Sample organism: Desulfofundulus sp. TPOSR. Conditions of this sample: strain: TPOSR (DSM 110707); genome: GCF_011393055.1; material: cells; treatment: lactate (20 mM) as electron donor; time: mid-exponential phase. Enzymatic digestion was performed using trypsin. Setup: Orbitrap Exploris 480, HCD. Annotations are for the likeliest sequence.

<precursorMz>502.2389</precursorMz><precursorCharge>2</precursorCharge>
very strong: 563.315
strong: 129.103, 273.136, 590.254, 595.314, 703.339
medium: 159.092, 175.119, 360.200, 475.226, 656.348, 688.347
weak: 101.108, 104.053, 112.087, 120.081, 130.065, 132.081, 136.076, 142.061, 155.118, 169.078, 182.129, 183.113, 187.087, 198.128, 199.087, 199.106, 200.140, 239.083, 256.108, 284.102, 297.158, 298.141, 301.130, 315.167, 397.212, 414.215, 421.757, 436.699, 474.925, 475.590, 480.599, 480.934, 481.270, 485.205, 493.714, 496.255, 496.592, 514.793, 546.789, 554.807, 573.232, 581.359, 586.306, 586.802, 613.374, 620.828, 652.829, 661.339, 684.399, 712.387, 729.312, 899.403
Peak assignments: 112.087 (R-NH3 immonium); 159.092 (W immonium); 175.119 (y1+); 273.136 (a2+); 284.102 (b2-NH3+); 301.130 (b2+); 360.200 (y3+); 414.215 (b3+); 436.699 (y7-NH3++); 475.226 (y4+); 573.232 (y5-NH3+); 590.254 (y5+); 703.339 (y6+)
Assignment: NWLDDNAR, 90%
Modified residues: none | Share of listed intensity explained: 34%